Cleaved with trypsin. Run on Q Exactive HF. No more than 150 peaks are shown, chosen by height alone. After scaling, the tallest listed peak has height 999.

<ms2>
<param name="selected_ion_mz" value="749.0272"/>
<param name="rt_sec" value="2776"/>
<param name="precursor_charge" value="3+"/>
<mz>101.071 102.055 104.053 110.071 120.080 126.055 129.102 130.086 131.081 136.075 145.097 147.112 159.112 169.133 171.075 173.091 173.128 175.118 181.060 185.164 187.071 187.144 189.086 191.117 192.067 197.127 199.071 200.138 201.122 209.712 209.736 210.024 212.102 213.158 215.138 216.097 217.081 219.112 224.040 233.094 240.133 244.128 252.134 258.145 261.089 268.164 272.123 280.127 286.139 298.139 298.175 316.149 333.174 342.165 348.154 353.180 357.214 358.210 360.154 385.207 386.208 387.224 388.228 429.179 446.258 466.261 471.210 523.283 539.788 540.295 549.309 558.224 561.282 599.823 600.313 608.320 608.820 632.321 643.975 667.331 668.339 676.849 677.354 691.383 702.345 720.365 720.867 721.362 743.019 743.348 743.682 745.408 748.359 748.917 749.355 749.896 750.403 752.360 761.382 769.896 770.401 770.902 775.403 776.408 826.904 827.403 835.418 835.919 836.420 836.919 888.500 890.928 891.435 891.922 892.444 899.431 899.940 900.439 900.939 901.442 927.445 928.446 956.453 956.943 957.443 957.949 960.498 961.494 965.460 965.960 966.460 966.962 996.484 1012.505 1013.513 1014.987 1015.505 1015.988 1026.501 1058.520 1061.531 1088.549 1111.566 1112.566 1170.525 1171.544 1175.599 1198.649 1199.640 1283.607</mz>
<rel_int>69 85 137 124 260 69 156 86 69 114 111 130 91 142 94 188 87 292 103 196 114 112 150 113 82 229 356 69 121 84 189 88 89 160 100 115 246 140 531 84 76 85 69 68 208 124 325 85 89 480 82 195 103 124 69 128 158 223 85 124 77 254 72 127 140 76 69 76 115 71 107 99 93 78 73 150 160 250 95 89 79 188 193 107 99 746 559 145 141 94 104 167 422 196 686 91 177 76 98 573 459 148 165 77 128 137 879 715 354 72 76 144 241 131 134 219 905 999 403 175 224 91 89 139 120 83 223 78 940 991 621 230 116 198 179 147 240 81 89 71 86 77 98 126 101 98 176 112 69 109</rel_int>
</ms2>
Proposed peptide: ESVMEMVSHHFRPEFINR 99%
Precursor error: +1.3 ppm
Intensity explained: 56%
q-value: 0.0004
Order not shown by the fragments: E1-S2, P13-E14, F15-N17
Marked peaks: 175.118 [y1]; 549.309 [y4]; 775.403 [y6]; 466.261 [y7²⁺]; 539.788 [y8²⁺]; 608.320 [y9²⁺]; 676.849 [y10²⁺]; 720.365 [y11²⁺]; 769.896 [y12²⁺]; 835.418 [y13²⁺]; 899.940 [y14²⁺]; 965.460 [y15²⁺]; 643.975 [y15³⁺]; 1014.987 [y16²⁺]; 217.081 [b2]; 316.149 [b3]; 761.382 [y12-NH3²⁺]; 826.904 [y13-NH3²⁺]; 890.928 [y14-H2O²⁺]; 891.435 [y14-NH3²⁺]; 956.453 [y15-H2O²⁺]; 956.943 [y15-NH3²⁺]; 199.071 [b2-H2O]; 298.139 [b3-H2O]; 429.179 [b4-H2O]; 558.224 [b5-H2O]; 102.055 [a1]; 189.086 [a2]; 743.019 [parent-H2O³⁺]; 233.094 [internal ME-CO]; 261.089 [internal ME]; 104.053 [imm M]; 110.071 [imm H]; 120.080 [imm F]; 540.295 [y8²⁺ 13C]; 608.820 [y9²⁺ 13C]; 677.354 [y10²⁺ 13C]; 720.867 [y11²⁺ 13C]; 721.362 [y11²⁺ 13C2]; 743.348 [parent-H2O³⁺ 13C]; 743.682 [parent-H2O³⁺ 13C2]; 770.401 [y12²⁺ 13C]; 770.902 [y12²⁺ 13C2]; 776.408 [y6 13C]; 827.403 [y13-NH3²⁺ 13C]; 835.919 [y13²⁺ 13C]; 836.420 [y13²⁺ 13C2]; 836.919 [y13²⁺ 13C3]; 900.439 [y14²⁺ 13C]; 900.939 [y14²⁺ 13C2]; 901.442 [y14²⁺ 13C3]; 957.443 [y15-NH3²⁺ 13C]; 957.949 [y15-NH3²⁺ 13C2]; 965.960 [y15²⁺ 13C]; 966.460 [y15²⁺ 13C2]; 966.962 [y15²⁺ 13C3]
Probable second peptide in the scan: TAASSAGGVIGSLSQSQLADIGEK/3 at m/z 749.72, with 147.112 [y1]; 173.091 [b2]; 244.128 [b3]; 333.174 [y3]; 446.258 [y4]; 561.282 [y5]; 632.321 [y6]; 745.408 [y7]; 960.498 [y9]; 1088.549 [y10]